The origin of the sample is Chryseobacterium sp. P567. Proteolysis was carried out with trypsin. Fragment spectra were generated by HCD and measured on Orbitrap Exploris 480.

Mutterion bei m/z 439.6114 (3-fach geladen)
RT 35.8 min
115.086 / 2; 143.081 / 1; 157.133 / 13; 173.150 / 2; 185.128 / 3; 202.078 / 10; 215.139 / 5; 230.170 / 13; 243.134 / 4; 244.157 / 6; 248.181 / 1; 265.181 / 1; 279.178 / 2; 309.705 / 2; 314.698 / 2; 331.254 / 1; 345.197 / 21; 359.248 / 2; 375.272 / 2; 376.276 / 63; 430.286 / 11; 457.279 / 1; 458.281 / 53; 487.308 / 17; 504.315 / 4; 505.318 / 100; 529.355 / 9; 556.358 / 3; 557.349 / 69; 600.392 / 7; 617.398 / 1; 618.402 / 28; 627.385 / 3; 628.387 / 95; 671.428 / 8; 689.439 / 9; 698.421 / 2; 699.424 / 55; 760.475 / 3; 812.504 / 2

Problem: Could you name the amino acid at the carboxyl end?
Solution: Lysine, K.

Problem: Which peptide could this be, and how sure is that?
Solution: (+229.16)-DLVAALEK(+229.16)
Chance of being right: 0.99

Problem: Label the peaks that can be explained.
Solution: 115.086 int AA-CO; 143.081 int AA; 157.133 int AL-CO; 185.128 int AL; 215.139 int LE-CO; 230.170 cleaved tag; 243.134 int LE; 244.157 y2-H2O 2+; 309.705 y3 2+; 345.197 b1; 359.248 y1-NH3; 376.276 y1; 430.286 a2; 458.281 b2; 487.308 y2-H2O; 505.318 y2; 529.355 a3; 557.349 b3; 600.392 y3-H2O; 618.402 y3; 628.387 b4; 671.428 y4-H2O; 689.439 y4; 699.424 b5; 760.475 y5; 812.504 b6

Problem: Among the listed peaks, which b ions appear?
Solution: b1, b2, b3, b4, b5 and b6.

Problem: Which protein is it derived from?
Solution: Hemin-degrading factor (EU348_08910, A0A411DLP5, Chryseobacterium indologenes), residues 335 to 342.

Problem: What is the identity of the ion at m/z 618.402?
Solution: m/z 618.402 represents y3, namely the last 3 residues (LEK), charge 1+.